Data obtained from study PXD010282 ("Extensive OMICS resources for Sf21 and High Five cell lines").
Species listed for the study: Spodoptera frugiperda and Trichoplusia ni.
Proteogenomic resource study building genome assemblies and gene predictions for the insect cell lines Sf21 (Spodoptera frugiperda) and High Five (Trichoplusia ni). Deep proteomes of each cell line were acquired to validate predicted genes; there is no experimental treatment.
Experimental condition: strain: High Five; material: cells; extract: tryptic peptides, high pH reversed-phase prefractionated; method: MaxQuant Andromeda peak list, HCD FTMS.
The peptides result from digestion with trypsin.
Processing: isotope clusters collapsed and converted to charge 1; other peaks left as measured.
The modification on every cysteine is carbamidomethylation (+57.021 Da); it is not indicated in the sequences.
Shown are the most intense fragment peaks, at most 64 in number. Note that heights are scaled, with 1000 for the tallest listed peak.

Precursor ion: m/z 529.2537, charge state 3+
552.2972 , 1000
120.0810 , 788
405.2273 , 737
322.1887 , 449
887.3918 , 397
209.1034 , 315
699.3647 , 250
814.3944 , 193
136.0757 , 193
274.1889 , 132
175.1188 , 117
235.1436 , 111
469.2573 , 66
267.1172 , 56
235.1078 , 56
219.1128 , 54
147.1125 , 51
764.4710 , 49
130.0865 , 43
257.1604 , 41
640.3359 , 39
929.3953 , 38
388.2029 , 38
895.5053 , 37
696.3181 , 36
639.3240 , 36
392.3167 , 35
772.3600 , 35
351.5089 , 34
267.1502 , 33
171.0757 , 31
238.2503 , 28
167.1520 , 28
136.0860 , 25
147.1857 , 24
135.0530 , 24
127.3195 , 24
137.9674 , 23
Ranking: {"AHIFSTDDFFMVR": "almost certain, 99%"}
Modified residues: none; Share of listed intensity explained: 82%; Backbone bonds with an ion: 9 of 12; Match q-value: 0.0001
Peak assignments:
mz,ion
120.0810,F immonium
175.1188,y1
209.1034,b2
235.1078,internal FS
257.1604,y2-17
274.1889,y2
322.1887,b3
388.2029,y3-17
405.2273,y3
469.2573,b4
552.2972,y4
639.3240,b6-18
699.3647,y5
772.3600,b7
814.3944,y6
887.3918,b8